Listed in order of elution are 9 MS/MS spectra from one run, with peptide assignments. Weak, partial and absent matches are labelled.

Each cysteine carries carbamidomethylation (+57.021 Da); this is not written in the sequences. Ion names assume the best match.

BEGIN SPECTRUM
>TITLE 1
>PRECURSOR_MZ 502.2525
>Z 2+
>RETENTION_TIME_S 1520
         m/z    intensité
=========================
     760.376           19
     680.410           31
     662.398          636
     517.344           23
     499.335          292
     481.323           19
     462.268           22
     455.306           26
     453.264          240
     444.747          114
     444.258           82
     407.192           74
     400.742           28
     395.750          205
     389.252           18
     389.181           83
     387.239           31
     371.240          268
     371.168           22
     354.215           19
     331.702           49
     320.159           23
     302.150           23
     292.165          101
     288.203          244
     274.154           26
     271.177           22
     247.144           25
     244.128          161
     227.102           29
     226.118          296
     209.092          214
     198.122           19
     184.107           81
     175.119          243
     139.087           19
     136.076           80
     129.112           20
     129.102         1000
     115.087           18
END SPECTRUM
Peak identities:
  175.119 y1 +R
  288.203 y2 +L
  760.376 y5 +YKT[Phospho]
  244.128 b2 +DK
  407.192 b3 +Y
  271.177 y2-17
  371.240 y3-98
  499.335 y4-98
  662.398 y5-98
  331.702 y5-98^2
  395.750 y6-98^2
  226.118 b2-18
  227.102 b2-17
  389.181 b3-18
  453.264 p-98^2
  292.165 int(KY)
  129.112 R immonium
  136.076 Y immonium
Top hit: DKYKT[Phospho]LR
ID confidence: 99%

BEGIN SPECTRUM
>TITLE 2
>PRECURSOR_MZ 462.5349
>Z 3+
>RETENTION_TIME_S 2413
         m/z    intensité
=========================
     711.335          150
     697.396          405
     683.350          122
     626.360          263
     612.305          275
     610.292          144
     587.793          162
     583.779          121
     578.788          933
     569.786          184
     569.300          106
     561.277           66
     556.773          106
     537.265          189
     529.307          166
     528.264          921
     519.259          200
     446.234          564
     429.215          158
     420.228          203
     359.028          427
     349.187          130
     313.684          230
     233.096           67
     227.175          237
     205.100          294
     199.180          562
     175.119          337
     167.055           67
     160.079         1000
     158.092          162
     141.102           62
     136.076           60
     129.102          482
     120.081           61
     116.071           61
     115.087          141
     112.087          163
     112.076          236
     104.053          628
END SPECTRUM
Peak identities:
  175.119 y1 +R
  349.187 y3 +SS
  446.234 y4 +P
  233.096 b2 +MT
  158.092 y1-17
  429.215 y4-17
  612.305 y6-98
  683.350 y7-98
  420.228 y8-98^2
  528.264 y10-98^2
  578.788 y11-98^2
  205.100 a2
  104.053 M immonium
  112.087 R-17 immonium
Top hit: MTSERAPS[Phospho]PSSR
ID confidence: 99%
Protein match: Serine/arginine repetitive matrix protein 2 (SRRM2, Q9UQ35); Location: 2419-2430; Taxon: Homo sapiens

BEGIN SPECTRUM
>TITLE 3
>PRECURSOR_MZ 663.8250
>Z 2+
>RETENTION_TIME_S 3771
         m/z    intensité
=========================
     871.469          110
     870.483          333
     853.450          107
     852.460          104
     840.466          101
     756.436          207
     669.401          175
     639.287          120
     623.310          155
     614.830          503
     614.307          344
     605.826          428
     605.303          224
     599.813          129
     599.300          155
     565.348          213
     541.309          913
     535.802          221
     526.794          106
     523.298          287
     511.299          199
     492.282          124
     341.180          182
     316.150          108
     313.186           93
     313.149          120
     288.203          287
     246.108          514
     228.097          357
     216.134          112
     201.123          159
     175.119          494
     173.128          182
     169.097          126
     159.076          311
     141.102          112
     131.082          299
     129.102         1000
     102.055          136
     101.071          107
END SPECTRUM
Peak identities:
  175.119 y1 +R
  288.203 y2 +L
  639.287 y5 +PSS[Phospho]
  159.076 b2 +SA
  246.108 b3 +S
  541.309 y5-98
  669.401 y6-98
  756.436 y7-98
  870.483 y8-98
  492.282 y9-98^2
  535.802 y10-98^2
  228.097 b3-18
  341.180 b4-18
  131.082 a2
  614.830 p-98^2
  173.128 int(SL-28)
  201.123 int(SL)
  216.134 int(SK)
  313.186 int(SKP)
Top hit: SASLNSKPSS[Phospho]LR
ID confidence: 60%
Alternatives: SASLNSKPS[Phospho]SLR [40%]
Positional isomers that this scan does not fully resolve.
Protein match: Inositol 1,4,5-triphosphate receptor associated 2 (IRAG2, Q12912); Location: 361-372; Taxon: Homo sapiens

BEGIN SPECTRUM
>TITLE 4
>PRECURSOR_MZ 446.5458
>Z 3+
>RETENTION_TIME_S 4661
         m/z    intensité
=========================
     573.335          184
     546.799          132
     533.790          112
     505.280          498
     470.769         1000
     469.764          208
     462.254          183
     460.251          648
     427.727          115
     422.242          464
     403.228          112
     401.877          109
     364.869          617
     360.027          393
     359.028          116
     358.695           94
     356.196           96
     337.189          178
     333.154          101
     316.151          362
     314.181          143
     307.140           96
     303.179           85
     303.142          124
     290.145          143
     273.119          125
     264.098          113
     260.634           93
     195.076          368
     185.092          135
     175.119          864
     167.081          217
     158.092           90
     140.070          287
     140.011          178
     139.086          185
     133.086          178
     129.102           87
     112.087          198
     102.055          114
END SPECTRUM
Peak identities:
  175.119 y1 +R
  290.145 y2 +D
  403.228 y3 +L
  460.251 y4 +G
  573.335 y5 +I
  422.242 y7^2 +NR
  470.769 y8^2 +P
  314.181 y8^3
  158.092 y1-17
  273.119 y2-17
  462.254 y8-17^2
  505.280 y9-98^2
  102.055 a1
  112.087 R-17 immonium
Top hit: ETS[Phospho]PNRIGLDR
ID confidence: 98%

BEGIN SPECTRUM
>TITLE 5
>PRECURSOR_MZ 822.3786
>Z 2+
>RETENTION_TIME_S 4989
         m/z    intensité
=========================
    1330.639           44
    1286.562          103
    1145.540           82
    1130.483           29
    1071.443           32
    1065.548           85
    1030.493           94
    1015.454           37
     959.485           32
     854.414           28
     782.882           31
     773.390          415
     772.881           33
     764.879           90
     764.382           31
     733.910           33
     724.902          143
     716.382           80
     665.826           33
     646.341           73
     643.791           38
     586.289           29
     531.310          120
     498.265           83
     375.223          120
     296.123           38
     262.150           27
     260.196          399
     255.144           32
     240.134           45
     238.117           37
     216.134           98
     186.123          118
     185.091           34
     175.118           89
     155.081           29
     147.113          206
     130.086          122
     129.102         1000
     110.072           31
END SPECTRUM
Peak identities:
  147.113 y1 +K
  260.196 y2 +L
  375.223 y3 +D
  531.310 y5 +GV
  646.341 y6 +D
  216.134 b2 +SK
  716.382 b7
  129.102 y1-18
  130.086 y1-17
  1030.493 y10-98
  1145.540 y11-98
  1330.639 y13-98
  665.826 y13-98^2
  255.144 b3-18
  498.265 b5-18
  586.289 b6-17
  1015.454 b10-98
  643.791 b13-98^2
  773.390 p-98^2
  186.123 int(KG)
Top hit: SKGKDSLS[Phospho]DDGVDLK
ID confidence: 85%
Alternatives: SKGKDS[Phospho]LSDDGVDLK [10%]
Positional isomers that this scan does not fully resolve.
Protein match: Tyrosine-protein kinase Lyn (LYN, P07948); Location: 6-20; Taxon: Homo sapiens

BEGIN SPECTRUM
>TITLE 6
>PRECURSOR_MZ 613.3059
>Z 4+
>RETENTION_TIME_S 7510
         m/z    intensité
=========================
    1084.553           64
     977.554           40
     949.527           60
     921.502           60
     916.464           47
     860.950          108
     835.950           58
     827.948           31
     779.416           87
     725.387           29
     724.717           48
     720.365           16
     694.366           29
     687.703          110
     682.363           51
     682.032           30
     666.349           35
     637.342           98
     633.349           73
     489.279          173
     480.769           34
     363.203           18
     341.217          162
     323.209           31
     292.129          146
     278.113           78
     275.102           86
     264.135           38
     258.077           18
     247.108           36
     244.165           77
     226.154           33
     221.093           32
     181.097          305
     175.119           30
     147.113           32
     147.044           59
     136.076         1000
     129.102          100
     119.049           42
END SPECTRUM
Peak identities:
  147.113 y1 +K
  244.165 y2 +P
  341.217 y3 +P
  977.554 y9
  489.279 y9^2
  720.365 y20^3
  292.129 b2 +YQ
  129.102 y1-18
  226.154 y2-18
  323.209 y3-18
  480.769 y9-17^2
  835.950 y16-98^2
  949.527 y19-98^2
  275.102 b2-17
  264.135 a2
  221.093 int(YG)
  278.113 int(YGG)
  637.342 int(PPRTAN)
  136.076 Y immonium
Top hit: YQYGGLNSGRPVT[Phospho]PPRTANPPK
ID confidence: 65%
Alternatives: YQYGGLNS[Phospho]GRPVTPPRTANPPK [25%]
Positional isomers that this scan does not fully resolve.
Protein match: Serine/threonine-protein phosphatase PP1-beta catalytic subunit (PPP1CB, P62140); Location: 304-325; Taxon: Homo sapiens

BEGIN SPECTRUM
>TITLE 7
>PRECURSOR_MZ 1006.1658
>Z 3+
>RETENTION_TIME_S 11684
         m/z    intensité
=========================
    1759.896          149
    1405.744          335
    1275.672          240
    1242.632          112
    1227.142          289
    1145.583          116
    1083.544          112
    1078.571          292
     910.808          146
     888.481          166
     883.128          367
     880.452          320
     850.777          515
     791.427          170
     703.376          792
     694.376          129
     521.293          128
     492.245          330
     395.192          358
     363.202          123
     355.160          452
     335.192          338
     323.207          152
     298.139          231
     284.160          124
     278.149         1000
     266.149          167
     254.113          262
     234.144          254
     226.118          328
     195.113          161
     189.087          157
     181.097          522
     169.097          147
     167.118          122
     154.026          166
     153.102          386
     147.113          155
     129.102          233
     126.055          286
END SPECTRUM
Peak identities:
  147.113 y1 +K
  234.144 y2 +S
  335.192 y3 +T
  521.293 y5 +SV
  1083.544 y10
  1405.744 y13 +PPK
  703.376 y13^2
  1759.896 y16 +PQE
  880.452 y16^2
  1078.571 y20^2
  1227.142 y23^2 +PAE
  1275.672 y24^2 +P
  883.128 y25^3 +P
  189.087 b2 +ST
  129.102 y1-18
  694.376 y13-18^2
  266.149 int(PPA)
  284.160 int(PVS)
  298.139 int(PAE)
  323.207 int(PPK)
  355.160 int(PQE)
  363.202 int(PPPA)
  395.192 int(PPAE)
  492.245 int(PPPAE)
Top hit: STT[Phospho]PPPAEPVSLPQEPPKAFSWASVTSK
ID confidence: 80%
Alternatives: S[Phospho]TTPPPAEPVSLPQEPPKAFSWASVTSK [5%]
Positional isomers that this scan does not fully resolve.
Protein match: Ras GTPase-activating protein-binding protein 2 (G3BP2, Q9UN86); Location: 225-252; Taxon: Homo sapiens

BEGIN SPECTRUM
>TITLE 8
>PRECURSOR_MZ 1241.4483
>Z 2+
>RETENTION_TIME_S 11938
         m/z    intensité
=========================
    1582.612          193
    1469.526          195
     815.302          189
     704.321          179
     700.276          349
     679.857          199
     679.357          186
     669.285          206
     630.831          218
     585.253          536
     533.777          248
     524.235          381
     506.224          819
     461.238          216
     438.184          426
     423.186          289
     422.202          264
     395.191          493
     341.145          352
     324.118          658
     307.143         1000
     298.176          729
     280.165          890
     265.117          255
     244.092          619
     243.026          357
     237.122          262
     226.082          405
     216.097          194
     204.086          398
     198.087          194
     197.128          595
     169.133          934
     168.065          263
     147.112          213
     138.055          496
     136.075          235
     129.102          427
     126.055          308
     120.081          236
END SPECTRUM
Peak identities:
  147.112 y1 +K
  307.143 y2 +C
  438.184 y3 +M
  585.253 y4 +F
  700.276 y5 +D
  815.302 y6 +D
  244.092 b2 +QD
  341.145 b3 +P
  704.321 b6 +VTY
  129.102 y1-18
  226.082 b2-18
  324.118 b3-17
  422.202 b4-18
  423.186 b4-17
  524.235 b5-17
  216.097 a2
  169.133 int(PV-28)
  197.128 int(PV)
  237.122 int(TY-28)
  265.117 int(TY)
  280.165 int(PVT-18)
  298.176 int(PVT)
  461.238 int(PVTY)
  120.081 F immonium
  136.075 Y immonium
Top hit: QDPVTYIS[Phospho]ET[Phospho]DEEDDFMCK
ID confidence: 85%
Alternatives: QDPVTY[Phospho]IS[Phospho]ETDEEDDFMCK [10%]; QDPVTY[Phospho]ISET[Phospho]DEEDDFMCK [5%]
Positional isomers that this scan does not fully resolve.
Protein match: Replication factor C subunit 1 (RFC1, P35251); Location: 101-119; Taxon: Homo sapiens

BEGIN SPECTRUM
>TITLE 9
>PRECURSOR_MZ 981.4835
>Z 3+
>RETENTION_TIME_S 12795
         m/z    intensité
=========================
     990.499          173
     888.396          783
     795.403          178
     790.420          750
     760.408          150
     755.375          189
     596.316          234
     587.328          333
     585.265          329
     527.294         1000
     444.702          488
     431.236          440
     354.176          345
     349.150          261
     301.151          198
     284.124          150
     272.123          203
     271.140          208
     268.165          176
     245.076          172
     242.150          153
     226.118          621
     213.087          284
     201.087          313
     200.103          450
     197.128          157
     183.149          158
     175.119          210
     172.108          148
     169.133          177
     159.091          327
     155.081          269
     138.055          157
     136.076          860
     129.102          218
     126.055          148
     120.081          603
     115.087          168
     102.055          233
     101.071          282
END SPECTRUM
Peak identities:
  175.119 y1 +R
  527.294 y5
  888.396 y8 +PPS[Phospho]
  444.702 y8^2
  200.103 b2 +QA
  301.151 b3 +T
  596.316 y6-98
  790.420 y8-98
  990.499 y10-98
  284.124 b3-17
  101.071 a1
  172.108 a2
  201.087 int(AE)
  271.140 int(AAQ)
  272.123 int(AAE)
  102.055 E immonium
  136.076 Y immonium
Top hit: QATPLLYALAAEAEAAAQAAEPPS[Phospho]PPASR
ID confidence: 90%
Protein match: Protein Shroom1 (SHROOM1, Q2M3G4); Location: 110-138; Taxon: Homo sapiens

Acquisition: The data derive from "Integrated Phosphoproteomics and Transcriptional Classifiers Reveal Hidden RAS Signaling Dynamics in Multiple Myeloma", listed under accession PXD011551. The sample derives from Homo sapiens. Cells lysed in guanidine HCl, trypsin digested, desalted on C18, phosphopeptides enriched by Fe3+-IMAC; nanoLC 3.5 h gradient on C18, Q Exactive Plus, data-dependent HCD, label-free. The sample: health: multiple myeloma; strain: AMO-1; extract: phosphopeptide enrichment (Fe3+-IMAC). The enzyme used for digestion was trypsin. Data were collected with HCD fragmentation on Q Exactive Plus.